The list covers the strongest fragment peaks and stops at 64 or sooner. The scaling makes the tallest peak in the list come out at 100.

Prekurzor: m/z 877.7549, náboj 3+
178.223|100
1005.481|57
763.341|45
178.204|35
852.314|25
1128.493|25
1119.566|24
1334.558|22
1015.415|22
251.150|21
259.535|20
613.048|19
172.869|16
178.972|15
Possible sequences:
- LHQEDNDYINASLIK[+114.0429]MEEAQR	90%
Mods: a diglycine remnant of ubiquitin on K15
Theoretical neutral mass: 2630.2395 Da
Share of listed intensity explained: 38%
Cleavages seen: 5 of 20
Observed mass: 2630.243 Da
Residues the ladder does not order: L1-H2, Q3-Y8, N10-I14, M16-R21
Assignments:
251.150  b2
763.341  y6
1005.481  y7
1015.415  b8
1128.493  b9

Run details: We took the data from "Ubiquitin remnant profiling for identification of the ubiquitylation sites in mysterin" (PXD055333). Sample from Homo sapiens. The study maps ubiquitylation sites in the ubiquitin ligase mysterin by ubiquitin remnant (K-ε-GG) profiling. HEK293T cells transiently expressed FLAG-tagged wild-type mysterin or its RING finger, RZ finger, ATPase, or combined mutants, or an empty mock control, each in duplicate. Conditions of this sample: strain: HEK293T; material: cells; extract: K-ε-GG ubiquitin remnant peptide enrichment. The protease used was trypsin. MS/MS on Orbitrap Fusion Lumos, fragmentation by HCD.